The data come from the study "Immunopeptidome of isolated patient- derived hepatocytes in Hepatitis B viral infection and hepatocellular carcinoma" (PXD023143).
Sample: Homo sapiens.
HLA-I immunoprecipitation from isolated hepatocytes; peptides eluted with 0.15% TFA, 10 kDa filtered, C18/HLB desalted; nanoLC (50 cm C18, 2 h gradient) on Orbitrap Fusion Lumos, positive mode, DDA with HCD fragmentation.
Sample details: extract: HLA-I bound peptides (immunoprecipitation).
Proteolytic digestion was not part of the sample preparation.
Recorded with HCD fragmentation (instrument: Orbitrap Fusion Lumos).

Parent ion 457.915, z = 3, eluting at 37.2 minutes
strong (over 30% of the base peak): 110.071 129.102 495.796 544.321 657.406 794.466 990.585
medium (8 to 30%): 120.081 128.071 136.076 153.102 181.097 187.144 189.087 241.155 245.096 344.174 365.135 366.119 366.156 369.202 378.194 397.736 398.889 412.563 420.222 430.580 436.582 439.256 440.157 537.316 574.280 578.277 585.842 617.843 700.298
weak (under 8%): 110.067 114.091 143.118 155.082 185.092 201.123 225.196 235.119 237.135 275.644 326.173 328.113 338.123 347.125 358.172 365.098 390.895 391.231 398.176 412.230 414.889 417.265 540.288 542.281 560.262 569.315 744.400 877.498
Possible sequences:
1) HPM(ox)PVHLQQRL | 99%
Modifications: oxidation on M3 | Calculated monoisotopic mass: 1370.7241 Da | Share of listed intensity explained: 54% | From protein: GDH/6PGL endoplasmic bifunctional protein (H6PD, O95479) | Location: 652-662 | Protein's organism: Homo sapiens
Annotation: 110.071 [H immonium], 114.091 [y1-18], 235.119 [b2], 237.135 [VH internal], 245.096 [PM(ox) internal], 358.172 [b6^2], 397.736 [y6^2], 412.230 [y10^3], 412.563 [y10^3 M+1], 436.582 [prec-64^3], 495.796 [y8^2], 537.316 [y9-64^2], 544.321 [y4], 560.262 [b5-18], 569.315 [y9^2], 578.277 [b5], 585.842 [y10-64^2], 617.843 [y10^2], 657.406 [y5], 794.466 [y6], 990.585 [y8]